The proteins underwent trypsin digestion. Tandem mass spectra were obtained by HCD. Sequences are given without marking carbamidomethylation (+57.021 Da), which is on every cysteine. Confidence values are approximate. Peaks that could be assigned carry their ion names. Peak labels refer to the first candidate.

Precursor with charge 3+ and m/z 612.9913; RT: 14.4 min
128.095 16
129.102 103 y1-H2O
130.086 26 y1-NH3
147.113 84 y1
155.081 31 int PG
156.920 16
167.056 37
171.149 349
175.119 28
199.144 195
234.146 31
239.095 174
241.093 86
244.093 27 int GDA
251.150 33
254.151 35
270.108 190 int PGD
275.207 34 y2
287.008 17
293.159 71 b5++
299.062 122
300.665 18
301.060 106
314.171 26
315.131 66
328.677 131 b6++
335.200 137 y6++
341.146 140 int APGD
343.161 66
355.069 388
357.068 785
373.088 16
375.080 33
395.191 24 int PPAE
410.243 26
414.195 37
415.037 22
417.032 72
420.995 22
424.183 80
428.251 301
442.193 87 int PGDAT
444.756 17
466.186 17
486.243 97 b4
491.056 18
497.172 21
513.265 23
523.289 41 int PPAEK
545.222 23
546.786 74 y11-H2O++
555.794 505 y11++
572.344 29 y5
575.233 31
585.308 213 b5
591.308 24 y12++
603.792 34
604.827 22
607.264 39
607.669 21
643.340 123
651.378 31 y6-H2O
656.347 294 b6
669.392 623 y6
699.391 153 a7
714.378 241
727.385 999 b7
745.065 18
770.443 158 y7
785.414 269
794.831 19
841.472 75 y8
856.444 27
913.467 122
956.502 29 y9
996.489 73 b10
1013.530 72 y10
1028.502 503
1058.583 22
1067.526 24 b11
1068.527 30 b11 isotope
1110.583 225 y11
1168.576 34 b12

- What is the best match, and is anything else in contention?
  RQSNVAAPGDATPPAEKK
Probability: 0.99